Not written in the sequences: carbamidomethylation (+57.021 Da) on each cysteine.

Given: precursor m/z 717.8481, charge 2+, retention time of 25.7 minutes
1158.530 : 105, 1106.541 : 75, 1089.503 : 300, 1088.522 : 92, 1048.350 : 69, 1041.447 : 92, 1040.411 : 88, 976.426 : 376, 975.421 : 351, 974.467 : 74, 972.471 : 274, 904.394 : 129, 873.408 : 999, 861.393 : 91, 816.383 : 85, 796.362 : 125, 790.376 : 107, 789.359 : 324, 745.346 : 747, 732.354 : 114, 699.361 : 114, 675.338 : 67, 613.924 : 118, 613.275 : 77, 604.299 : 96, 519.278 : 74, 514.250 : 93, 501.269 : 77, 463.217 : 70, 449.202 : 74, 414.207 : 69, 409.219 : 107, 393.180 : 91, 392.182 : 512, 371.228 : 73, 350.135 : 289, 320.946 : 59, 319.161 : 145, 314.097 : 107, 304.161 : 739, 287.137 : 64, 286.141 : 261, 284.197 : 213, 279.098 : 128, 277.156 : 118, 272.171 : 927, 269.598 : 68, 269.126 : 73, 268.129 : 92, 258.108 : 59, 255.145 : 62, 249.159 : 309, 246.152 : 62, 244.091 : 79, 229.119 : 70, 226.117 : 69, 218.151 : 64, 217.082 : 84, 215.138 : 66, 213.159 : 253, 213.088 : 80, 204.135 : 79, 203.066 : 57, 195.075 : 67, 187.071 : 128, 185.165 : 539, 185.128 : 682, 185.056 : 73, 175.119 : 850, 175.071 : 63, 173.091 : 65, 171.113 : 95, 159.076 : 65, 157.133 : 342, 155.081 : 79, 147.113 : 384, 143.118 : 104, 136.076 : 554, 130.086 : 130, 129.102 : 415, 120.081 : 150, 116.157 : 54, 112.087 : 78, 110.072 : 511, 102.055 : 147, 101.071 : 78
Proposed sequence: IYDAVGAPASADER, 0.99
Theoretical neutral mass: 1433.6787 Da; Precursor error: +2.1 ppm; Cleavages seen: 8 of 13; Protein: Uncharacterized protein (PTTT1_LOCUS44371, A0A8J9X784); Species: Phaeodactylum tricornutum; Neutral mass: 1433.682 Da; Order taken from the database: I1-Y2, P8-D12
Peaks accounted for: 175.12 [y(1)]; 304.16 [y(2)]; 745.35 [y(7)]; 816.38 [y(8)]; 873.41 [y(9)]; 972.47 [y(10)]; 1158.53 [y(12)]; 277.16 [b(2)]; 392.18 [b(3)]; 463.22 [b(4)]; 287.14 [y(2)-NH3]; 249.16 [a(2)]; 226.12 [internal GAP]; 286.14 [internal DAV]; 350.14 [internal YDA]; 449.20 [internal YDAV]; 102.06 [Imm-E]; 112.09 [Imm-R-NH3]; 136.08 [Imm-Y]

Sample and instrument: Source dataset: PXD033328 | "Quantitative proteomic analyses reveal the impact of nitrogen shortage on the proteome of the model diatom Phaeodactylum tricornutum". The sample was taken from Phaeodactylum tricornutum. The sample: strain: Pt1 CCMP2561; material: cells; time: 7 days. Cleavage enzyme: trypsin. Instrument: Q Exactive HF; fragmentation: HCD.